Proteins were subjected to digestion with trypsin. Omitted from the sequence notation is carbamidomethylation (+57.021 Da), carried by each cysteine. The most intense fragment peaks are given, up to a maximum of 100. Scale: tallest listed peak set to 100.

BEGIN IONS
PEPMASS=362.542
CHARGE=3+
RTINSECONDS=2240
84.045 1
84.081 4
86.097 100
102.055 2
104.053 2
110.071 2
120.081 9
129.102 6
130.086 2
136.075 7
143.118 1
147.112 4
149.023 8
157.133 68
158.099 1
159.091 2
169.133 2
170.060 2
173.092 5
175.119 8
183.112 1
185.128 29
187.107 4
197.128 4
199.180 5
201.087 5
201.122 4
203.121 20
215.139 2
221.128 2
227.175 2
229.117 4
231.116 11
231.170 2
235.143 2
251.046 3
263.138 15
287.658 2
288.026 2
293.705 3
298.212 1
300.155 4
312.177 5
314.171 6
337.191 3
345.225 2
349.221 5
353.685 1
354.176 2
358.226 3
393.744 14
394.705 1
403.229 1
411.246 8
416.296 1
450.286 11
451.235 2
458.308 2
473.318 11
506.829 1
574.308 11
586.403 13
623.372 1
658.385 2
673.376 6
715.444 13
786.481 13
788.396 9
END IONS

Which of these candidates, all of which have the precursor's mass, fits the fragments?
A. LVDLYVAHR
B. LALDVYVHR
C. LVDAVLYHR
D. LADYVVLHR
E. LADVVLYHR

B, peptide LALDVYVHR. Count the b and y ions that match: 2 for A, 11 for B, 2 for C, 4 for D and 4 for E.

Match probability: 0.99
Matched peaks: imm(L/I) at 86.097, imm(H) at 110.071, imm(Y) at 136.075, a2 at 157.133, y1 at 175.119, b2 at 185.128, LD-CO internal at 201.122, LD internal at 229.117, VY-CO internal at 235.143, VY internal at 263.138, y4²⁺ at 287.658, b3 at 298.212, ALD internal at 300.155, y2 at 312.177, y5²⁺ at 337.191, y6²⁺ at 394.705, y3 at 411.246, y4 at 574.308, y5 at 673.376, y6 at 788.396